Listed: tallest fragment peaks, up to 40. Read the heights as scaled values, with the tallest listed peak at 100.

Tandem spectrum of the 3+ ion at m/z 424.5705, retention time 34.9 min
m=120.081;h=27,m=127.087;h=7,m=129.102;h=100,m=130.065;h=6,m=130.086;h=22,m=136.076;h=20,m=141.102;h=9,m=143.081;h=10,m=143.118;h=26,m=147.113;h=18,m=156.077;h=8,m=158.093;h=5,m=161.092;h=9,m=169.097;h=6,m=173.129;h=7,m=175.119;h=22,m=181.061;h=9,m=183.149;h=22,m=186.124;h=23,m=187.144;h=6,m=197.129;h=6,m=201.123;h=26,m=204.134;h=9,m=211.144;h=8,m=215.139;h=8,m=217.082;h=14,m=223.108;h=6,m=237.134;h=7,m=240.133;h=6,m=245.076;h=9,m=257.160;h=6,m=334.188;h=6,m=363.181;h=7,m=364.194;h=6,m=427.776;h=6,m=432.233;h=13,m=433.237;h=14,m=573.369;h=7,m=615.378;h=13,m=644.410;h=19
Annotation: 147.11 y1 | 573.37 y5 | 644.41 y6 | 427.78 y8^2 | 129.10 y1-18 | 130.09 y1-17 | 257.16 y2-18 | 161.09 a2
Candidate: STNDPIAGLKQK (confidence 0.90)
Modified residues: none | Precursor error: +1.2 ppm | Backbone bonds with an ion: 4 of 11 | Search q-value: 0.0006 | Measured neutral mass: 1270.690 Da | Order taken from the database: S1-D4, P5-I6, G8-Q11

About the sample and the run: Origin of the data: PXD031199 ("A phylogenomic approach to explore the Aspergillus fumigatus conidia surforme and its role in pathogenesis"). Experimental condition: material: conidial surface peptides (trypsin shaving); medium: potato dextrose agar. The peptides come from proteins digested with trypsin. Mass spectrometer: Q Exactive HF.